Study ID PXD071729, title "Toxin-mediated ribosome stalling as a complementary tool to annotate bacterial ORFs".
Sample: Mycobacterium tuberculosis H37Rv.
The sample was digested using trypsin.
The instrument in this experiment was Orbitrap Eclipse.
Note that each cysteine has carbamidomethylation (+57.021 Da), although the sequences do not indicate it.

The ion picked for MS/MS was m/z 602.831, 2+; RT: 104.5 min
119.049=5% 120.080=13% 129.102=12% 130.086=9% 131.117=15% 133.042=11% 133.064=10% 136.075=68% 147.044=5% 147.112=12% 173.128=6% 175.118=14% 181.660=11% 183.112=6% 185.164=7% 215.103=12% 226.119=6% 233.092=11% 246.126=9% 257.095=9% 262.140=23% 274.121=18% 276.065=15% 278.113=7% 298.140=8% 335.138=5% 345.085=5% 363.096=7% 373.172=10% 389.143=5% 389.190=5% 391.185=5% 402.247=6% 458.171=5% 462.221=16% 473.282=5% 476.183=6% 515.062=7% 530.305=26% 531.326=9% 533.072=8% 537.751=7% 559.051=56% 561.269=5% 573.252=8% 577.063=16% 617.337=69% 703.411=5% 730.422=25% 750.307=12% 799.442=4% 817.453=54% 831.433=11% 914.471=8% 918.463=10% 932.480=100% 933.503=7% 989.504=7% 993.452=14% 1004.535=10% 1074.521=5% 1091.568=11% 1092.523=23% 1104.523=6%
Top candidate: ISATEINTTVR
Confidence in the match: fairly confident, 90%
Mods: none
Chemical formula: C50H89N15O19
Calculated mass: 1203.6459 Da
Matched intensity: 6%
Bond coverage: 5 of 10
Neutral mass: 1203.647 Da
Order taken from the database: T4-E5, I6-V10
Annotation: a2 = 173.128; y1 = 175.118; b2-H2O = 183.112; y6 = 703.411; y8 = 933.503; y9 = 1004.535; y10 = 1091.568
Probably co-isolated: LCDSLSGAQVR (2+, m/z 603.30): b2 = 274.121; y3 = 402.247; y4 = 473.282; b4 = 476.183; y5 = 530.305; y6 = 617.337; y7 = 730.422; y8 = 817.453; y9 = 932.480